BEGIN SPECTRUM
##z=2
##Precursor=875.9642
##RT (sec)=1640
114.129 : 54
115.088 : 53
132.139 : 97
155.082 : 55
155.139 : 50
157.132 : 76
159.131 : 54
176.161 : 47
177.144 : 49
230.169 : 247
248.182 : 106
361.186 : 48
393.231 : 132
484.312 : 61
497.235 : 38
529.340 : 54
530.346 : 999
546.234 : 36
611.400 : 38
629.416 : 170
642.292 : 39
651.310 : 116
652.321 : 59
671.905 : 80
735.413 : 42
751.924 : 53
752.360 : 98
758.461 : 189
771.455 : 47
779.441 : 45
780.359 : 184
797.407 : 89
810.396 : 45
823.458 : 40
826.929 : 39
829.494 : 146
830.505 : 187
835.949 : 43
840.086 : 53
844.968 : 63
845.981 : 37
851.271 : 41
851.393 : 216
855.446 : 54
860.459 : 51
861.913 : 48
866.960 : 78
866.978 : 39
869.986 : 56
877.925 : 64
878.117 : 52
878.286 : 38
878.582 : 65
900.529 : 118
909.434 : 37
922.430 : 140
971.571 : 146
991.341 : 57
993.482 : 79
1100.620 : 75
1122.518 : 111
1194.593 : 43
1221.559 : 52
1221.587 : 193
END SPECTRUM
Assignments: 155.082 is int. PG; 230.169 is whole tag; 393.231 is b(1)+; 530.346 is y(3)+; 629.416 is y(4)+; 651.310 is b(3)+; 752.360 is a(4)+; 758.461 is y(5)+; 780.359 is b(4)+; 829.494 is y(6)+; 851.393 is b(5)+; 866.960 is precursor-H2O++; 900.529 is y(7)+; 922.430 is b(6)+; 971.571 is y(8)+; 993.482 is b(7)+; 1100.620 is y(9)+; 1122.518 is b(8)+; 1221.587 is b(9)+
ID: [TMT6plex]-YEEEAAAEVPGK[TMT6plex] [0.99]
PTMs: a TMT 6/10/11-plex tag on the N-terminus and a TMT 6/10/11-plex tag on K12 | Elemental formula: C72[13C]8H125N15[15N]2O26 | Calculated monoisotopic mass: 1749.9191 Da | Precursor error: -3.0 ppm | Explained intensity: 58% | Source protein: ABC transporter (HaLaN_11905, A0A699Z9Y4)

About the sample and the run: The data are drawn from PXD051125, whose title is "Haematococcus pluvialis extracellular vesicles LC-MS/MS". The study profiles the proteins of extracellular vesicles isolated from the culture medium of the microalga Haematococcus pluvialis at three growth stages (green vegetative motile, green nonmotile, red nonmotile cyst), grown under high light and sodium acetate stress. Two biological replicates per stage were TMT-labelled, pooled, and fractionated by HPLC before LC-MS/MS. The sample: organism: Haematococcus pluvialis; material: extracellular vesicles from culture medium; treatment: high light (350 µmol/m2/s) and sodium acetate (45 mM) stress; extract: exosome protein extraction kit, tryptic peptides; method: TMT labelling, HPLC fractionation, LC-MS/MS. The enzyme used for digestion was trypsin.